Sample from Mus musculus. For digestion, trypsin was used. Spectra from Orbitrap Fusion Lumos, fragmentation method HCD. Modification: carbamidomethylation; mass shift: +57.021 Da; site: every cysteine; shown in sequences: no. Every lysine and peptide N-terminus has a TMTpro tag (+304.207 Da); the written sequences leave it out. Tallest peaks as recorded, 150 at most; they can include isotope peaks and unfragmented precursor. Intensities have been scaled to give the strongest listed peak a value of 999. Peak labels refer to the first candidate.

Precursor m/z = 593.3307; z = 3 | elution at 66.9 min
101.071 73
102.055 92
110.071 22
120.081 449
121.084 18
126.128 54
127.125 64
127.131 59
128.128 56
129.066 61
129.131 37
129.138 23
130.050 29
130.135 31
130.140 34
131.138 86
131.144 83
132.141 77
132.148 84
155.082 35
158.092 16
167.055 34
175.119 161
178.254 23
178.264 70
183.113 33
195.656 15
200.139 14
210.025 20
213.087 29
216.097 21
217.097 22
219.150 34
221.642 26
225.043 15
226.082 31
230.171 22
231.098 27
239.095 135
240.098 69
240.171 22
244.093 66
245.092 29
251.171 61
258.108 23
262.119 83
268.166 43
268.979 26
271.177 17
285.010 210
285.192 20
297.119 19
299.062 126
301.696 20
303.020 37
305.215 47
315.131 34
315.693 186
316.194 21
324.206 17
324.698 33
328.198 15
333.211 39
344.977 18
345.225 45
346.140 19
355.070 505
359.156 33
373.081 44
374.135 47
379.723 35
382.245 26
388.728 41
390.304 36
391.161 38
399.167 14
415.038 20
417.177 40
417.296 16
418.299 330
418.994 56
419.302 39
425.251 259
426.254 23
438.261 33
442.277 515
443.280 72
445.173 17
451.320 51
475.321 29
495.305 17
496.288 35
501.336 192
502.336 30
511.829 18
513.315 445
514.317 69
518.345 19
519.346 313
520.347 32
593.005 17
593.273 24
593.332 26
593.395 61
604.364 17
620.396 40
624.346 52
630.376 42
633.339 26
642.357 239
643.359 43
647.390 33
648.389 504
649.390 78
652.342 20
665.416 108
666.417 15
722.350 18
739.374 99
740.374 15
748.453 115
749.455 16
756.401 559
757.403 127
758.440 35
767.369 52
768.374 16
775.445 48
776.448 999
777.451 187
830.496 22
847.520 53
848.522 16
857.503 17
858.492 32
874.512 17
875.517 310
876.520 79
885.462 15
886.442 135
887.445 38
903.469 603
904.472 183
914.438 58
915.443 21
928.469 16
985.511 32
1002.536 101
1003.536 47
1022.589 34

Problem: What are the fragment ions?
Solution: 175.119 -> y1+ +R, 345.225 -> y3+ +GI, 442.277 -> y4+ +P, 221.642 -> y4++, 513.315 -> y5+ +A, 642.357 -> y6+ +E, 756.401 -> y7+ +N, 903.469 -> y8+ +F, 1002.536 -> y9+ +V, 418.299 -> b1+ +L, 519.346 -> b2+ +T, 648.389 -> b3+ +E, 776.448 -> b4+ +Q, 875.517 -> b5+ +V, 1022.589 -> b6+ +F, 158.092 -> y1-NH3+, 271.177 -> y2-NH3+, 328.198 -> y3-NH3+, 425.251 -> y4-NH3+, 496.288 -> y5-NH3+, 624.346 -> y6-H2O+, 739.374 -> y7-NH3+, 885.462 -> y8-H2O+, 886.442 -> y8-NH3+, 985.511 -> y9-NH3+, 501.336 -> b2-H2O+, 630.376 -> b3-H2O+, 758.440 -> b4-H2O+, 857.503 -> b5-H2O+, 858.492 -> b5-NH3+, 390.304 -> a1+, 620.396 -> a3+, 748.453 -> a4+, 847.520 -> a5+, 593.332 -> precursor+++, 155.082 -> int PG, 213.087 -> int TE-H2O, 216.097 -> int NE-CO, 226.082 -> int NE-H2O, 231.098 -> int TE, 240.098 -> int EQ-H2O, 244.093 -> int NE, 258.108 -> int EQ, 262.119 -> int FN, 268.166 -> int PGI, 297.119 -> int NEA-H2O, 315.131 -> int NEA, 359.156 -> int TEQ, 391.161 -> int FNE, 101.071 -> imm(Q), 102.055 -> imm(E), 120.081 -> imm(F), 305.215 -> tag ion, 126.128 -> reporter ion, 127.125 -> reporter ion, 127.131 -> reporter ion, 128.128 -> reporter ion, 129.131 -> reporter ion, 129.138 -> reporter ion, 130.135 -> reporter ion, 130.140 -> reporter ion, 131.138 -> reporter ion, 131.144 -> reporter ion, 132.141 -> reporter ion, 132.148 -> reporter ion, 121.084 -> imm(F) isotope, 419.302 -> b1+ isotope, 426.254 -> y4-NH3+ isotope, 443.280 -> y4+ isotope, 502.336 -> b2-H2O+ isotope, 514.317 -> y5+ isotope, 520.347 -> b2+ isotope, 643.359 -> y6+ isotope, 649.390 -> b3+ isotope, 740.374 -> y7-NH3+ isotope, 749.455 -> a4+ isotope, 757.403 -> y7+ isotope, 777.451 -> b4+ isotope, 848.522 -> a5+ isotope, 876.520 -> b5+ isotope, 887.445 -> y8-NH3+ isotope, 904.472 -> y8+ isotope, 1003.536 -> y9+ isotope

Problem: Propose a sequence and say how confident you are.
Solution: LTEQVFNEAPGIR (0.99)

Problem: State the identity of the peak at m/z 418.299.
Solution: m/z 418.299 is labelled b1+, which refers to the first residue (L), charge 1+.